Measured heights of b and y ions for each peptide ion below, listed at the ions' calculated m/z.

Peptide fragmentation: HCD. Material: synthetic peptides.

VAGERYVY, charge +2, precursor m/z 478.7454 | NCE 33
[171.11,200] <b2>;[182.08,180] <y1>;[228.13,10] <b3>;[281.15,10] <y2>;[338.67,10] <b6++>
[513.28,70] <b5>;[600.31,70] <y4>;[676.34,170] <b6>;[729.36,30] <y5>;[775.41,100] <b7>
[786.38,999] <y6>;[857.42,829] <y7>

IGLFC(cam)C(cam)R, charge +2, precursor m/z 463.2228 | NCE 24
[171.11,200] <b2>;[175.12,20] <y1>;[284.20,130] <b3>;[321.63,70] <y4++>;[335.15,50] <y2>
[378.17,200] <y5++>;[406.68,30] <y6++>;[431.27,10] <b4>;[495.18,370] <y3>;[642.25,719] <y4>
[755.33,280] <y5>;[812.35,999] <y6>

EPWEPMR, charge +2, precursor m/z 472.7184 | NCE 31
[175.12,170] <y1>;[306.16,40] <y2>;[359.67,10] <y5++>;[403.21,999] <y3>;[408.20,80] <y6++>
[413.18,10] <b3>;[532.25,230] <y4>;[718.33,340] <y5>

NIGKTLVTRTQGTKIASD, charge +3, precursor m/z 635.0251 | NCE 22
[635.37,999] <b12++>;[745.91,20] <y14++>;[838.47,30] <y16++>

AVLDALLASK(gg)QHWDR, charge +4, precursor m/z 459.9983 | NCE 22
[171.11,220] <b2>;[175.12,20] <y1>;[284.20,20] <b3>;[290.15,10] <y2>;[357.51,20] <y7+++>
[381.19,80] <y8+++>;[399.22,30] <b4>;[418.88,100] <y9+++>;[456.58,20] <y10+++>;[470.26,150] <b5>
[476.23,30] <y3>;[480.26,60] <y11+++>;[492.24,40] <y6++>;[518.60,50] <y12+++>;[535.76,360] <y7++>
[556.29,470] <y13+++>;[571.28,999] <y8++>;[583.34,130] <b6>;[589.32,40] <y14+++>;[613.28,10] <y4>
[627.82,869] <y9++>;[684.36,190] <y10++>;[696.43,30] <b7>;[719.88,370] <y11++>;[741.34,20] <y5>
[777.39,270] <y12++>;[1070.51,10] <y7>

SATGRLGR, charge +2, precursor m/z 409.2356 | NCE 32
[159.08,999] <b2>;[175.12,906] <y1>;[232.14,185] <y2>;[251.17,19] <y4++>;[260.12,111] <b3>
[279.68,74] <y5++>;[330.20,296] <y6++>;[345.22,389] <y3>;[365.72,222] <y7++>;[473.25,204] <b5>
[558.35,148] <y5>;[586.33,55] <b6>;[659.39,185] <y6>

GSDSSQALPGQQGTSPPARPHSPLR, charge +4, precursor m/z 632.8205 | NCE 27
[347.12,22] <b4>;[376.55,22] <y10+++>;[434.15,11] <b5>;[500.94,11] <y14+++>;[515.80,11] <y9++>
[564.33,185] <y10++>;[594.98,999] <y17+++>;[607.84,119] <y11++>;[658.37,109] <y12++>;[686.88,348] <y13++>
[746.33,119] <b8>;[750.91,195] <y14++>;[843.45,54] <y16++>;[891.97,195] <y17++>;[1028.46,11] <b11>

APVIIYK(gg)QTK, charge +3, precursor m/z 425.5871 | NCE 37
[147.11,829] <y1>;[169.10,999] <b2>;[248.16,559] <y2>;[268.17,859] <b3>;[376.22,719] <y3>
[381.25,470] <b4>;[391.21,30] <y5++>;[494.33,110] <b5>;[618.36,759] <y4>;[781.42,719] <y5>
[894.50,440] <y6>;[1007.59,140] <y7>

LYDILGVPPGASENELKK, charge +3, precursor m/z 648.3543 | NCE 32
[147.11,30] <y1>;[275.21,20] <y2>;[277.15,70] <b2>;[388.29,10] <y3>;[392.18,260] <b3>
[505.27,50] <b4>;[536.79,100] <y10++>;[585.31,999] <y11++>;[847.45,10] <y7>;[975.51,30] <y9>
[1072.56,100] <y10>;[1169.62,170] <y11>

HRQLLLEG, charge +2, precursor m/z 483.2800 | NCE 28
[205.08,150] <y2>;[268.16,220] <b4++>;[294.17,60] <b2>;[318.17,120] <y3>;[324.70,999] <b5++>
[381.24,859] <b6++>;[422.23,30] <b3>;[431.25,20] <y4>;[445.76,959] <b7++>;[535.31,240] <b4>
[648.39,899] <b5>;[761.48,669] <b6>;[828.49,60] <y7>

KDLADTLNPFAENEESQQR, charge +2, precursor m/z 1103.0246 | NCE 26
[175.12,90] <y1>;[244.13,50] <b2>;[303.18,50] <y2>;[357.21,50] <b3>;[428.25,80] <b4>
[518.27,160] <y4>;[543.28,460] <b5>;[644.33,90] <b6>;[647.31,100] <y5>;[757.41,380] <b7>
[776.35,30] <y6>;[871.45,749] <b8>;[890.40,200] <y7>;[981.46,120] <y17++>;[1019.44,170] <y8>
[1038.98,30] <y18++>;[1090.48,190] <y9>;[1115.57,150] <b10>;[1186.61,120] <b11>;[1237.54,70] <y10>
[1315.65,120] <b12>;[1334.60,999] <y11>;[1448.64,330] <y12>;[1558.74,30] <b14>;[1561.72,80] <y13>
[1662.77,100] <y14>

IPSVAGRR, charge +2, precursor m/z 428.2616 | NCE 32
[175.12,130] <y1>;[211.14,30] <b2>;[279.68,10] <y5++>;[298.18,20] <b3>;[323.19,50] <y6++>
[371.72,999] <y7++>;[388.24,20] <y3>;[459.28,50] <y4>;[558.35,30] <y5>;[645.38,110] <y6>
[681.40,20] <b7>;[742.43,60] <y7>

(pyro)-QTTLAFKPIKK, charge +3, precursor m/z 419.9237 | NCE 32
[147.11,300] <y1>;[213.09,90] <b2>;[243.18,100] <y4++>;[275.21,310] <y2>;[307.22,120] <y5++>
[314.13,60] <b3>;[380.76,160] <y6++>;[388.29,60] <y3>;[416.28,829] <y7++>;[427.22,110] <b4>
[472.82,260] <y8++>;[485.34,999] <y4>;[498.26,30] <b5>;[523.34,150] <y9++>;[573.87,10] <y10++>
[613.44,230] <y5>;[760.51,170] <y6>;[831.55,190] <y7>

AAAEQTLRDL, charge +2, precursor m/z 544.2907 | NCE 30
[132.10,40] <y1>;[143.08,769] <b2>;[214.12,460] <b3>;[247.13,120] <y2>;[343.16,190] <b4>
[373.21,120] <y6++>;[403.23,360] <y3>;[437.74,60] <y7++>;[471.22,30] <b5>;[473.25,80] <y8++>
[478.74,50] <b9++>;[516.31,440] <y4>;[617.36,889] <y5>;[745.42,999] <y6>;[841.45,100] <b8>
[874.46,599] <y7>;[945.50,669] <y8>;[956.48,60] <b9>;[1016.54,100] <y9>